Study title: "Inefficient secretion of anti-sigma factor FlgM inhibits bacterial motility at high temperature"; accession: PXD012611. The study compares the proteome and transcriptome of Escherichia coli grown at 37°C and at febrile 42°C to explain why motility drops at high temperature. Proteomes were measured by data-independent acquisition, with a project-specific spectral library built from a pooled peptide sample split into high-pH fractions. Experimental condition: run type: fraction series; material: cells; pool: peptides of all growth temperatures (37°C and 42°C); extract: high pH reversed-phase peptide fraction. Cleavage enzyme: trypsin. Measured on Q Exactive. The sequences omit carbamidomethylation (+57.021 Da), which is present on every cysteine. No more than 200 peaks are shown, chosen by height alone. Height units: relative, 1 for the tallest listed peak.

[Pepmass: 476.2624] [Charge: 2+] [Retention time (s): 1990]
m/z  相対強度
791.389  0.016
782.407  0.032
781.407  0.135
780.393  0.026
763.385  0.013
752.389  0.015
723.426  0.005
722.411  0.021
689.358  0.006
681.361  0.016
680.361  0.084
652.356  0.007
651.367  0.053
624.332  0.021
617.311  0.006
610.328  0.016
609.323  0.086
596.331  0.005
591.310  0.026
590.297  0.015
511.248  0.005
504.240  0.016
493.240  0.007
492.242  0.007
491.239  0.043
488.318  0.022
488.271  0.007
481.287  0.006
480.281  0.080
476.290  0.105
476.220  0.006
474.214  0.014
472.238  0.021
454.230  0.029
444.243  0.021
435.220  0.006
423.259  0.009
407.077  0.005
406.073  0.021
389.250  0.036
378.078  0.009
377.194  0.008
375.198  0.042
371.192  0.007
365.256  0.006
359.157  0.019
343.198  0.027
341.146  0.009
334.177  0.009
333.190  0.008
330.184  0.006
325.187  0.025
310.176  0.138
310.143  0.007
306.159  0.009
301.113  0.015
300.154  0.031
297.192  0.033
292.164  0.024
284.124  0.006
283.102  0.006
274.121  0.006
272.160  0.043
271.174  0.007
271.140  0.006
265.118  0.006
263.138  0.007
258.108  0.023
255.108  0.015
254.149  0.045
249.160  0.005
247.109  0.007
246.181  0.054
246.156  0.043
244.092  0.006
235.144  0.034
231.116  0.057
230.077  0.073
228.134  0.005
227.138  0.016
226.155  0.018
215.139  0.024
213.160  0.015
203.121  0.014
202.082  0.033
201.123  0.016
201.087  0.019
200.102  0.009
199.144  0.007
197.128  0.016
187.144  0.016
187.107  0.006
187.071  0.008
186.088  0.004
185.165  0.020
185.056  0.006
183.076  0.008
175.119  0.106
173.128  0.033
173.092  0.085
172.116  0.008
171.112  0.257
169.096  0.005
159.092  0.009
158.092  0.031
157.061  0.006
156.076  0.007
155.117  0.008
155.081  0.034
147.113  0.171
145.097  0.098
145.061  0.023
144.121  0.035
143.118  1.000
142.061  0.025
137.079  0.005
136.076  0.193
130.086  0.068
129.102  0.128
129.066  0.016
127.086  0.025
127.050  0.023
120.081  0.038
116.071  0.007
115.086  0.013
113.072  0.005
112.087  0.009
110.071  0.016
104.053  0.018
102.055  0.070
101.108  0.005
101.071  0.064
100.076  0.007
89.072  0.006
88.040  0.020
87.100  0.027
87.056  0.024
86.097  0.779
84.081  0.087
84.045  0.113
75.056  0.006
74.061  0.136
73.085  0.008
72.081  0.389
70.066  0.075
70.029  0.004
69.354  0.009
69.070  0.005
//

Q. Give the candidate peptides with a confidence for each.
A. GLTAEGLYK
Certainty: 0.99

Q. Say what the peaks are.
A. 74.06 is T immonium, 84.05 is E-H2O immonium, 84.08 is K-NH3 immonium, 86.10 is L/I immonium, 87.10 is L/I immonium M+1, 101.11 is K immonium, 102.06 is E immonium, 129.10 is y1-H2O, 130.09 is y1-NH3, 136.08 is Y immonium, 137.08 is Y immonium M+1, 143.12 is a2, 144.12 is a2 M+1, 145.10 is internal TA-CO, 147.11 is y1, 155.08 is internal TA-H2O, 171.11 is b2, 172.12 is b2 M+1, 173.09 is internal TA, 183.08 is internal AE-H2O, 187.07 is internal EG, 187.14 is internal LT-CO, 197.13 is internal LT-H2O, 201.09 is internal AE, 215.14 is internal LT, 254.15 is b3-H2O, 258.11 is internal AEG, 272.16 is b3, 292.16 is y2-H2O, 300.15 is internal EGL, 310.18 is y2, 325.19 is b4-H2O, 334.18 is internal GLY, 343.20 is b4, 359.16 is internal TAEG, 371.19 is internal AEGL, 423.26 is y3, 444.24 is a5, 454.23 is b5-H2O, 472.24 is b5, 480.28 is y4, 481.29 is y4 M+1, 511.25 is b6-H2O, 591.31 is y5-H2O, 609.32 is y5, 610.33 is y5 M+1, 624.33 is b7-H2O, 680.36 is y6, 681.36 is y6 M+1, 781.41 is y7, 782.41 is y7 M+1

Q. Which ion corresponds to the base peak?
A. The identity of the m/z 143.118 peak is a2: the first 2 residues (GL), charge 1+, minus CO.

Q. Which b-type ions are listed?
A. b2, b3, b4 and b5.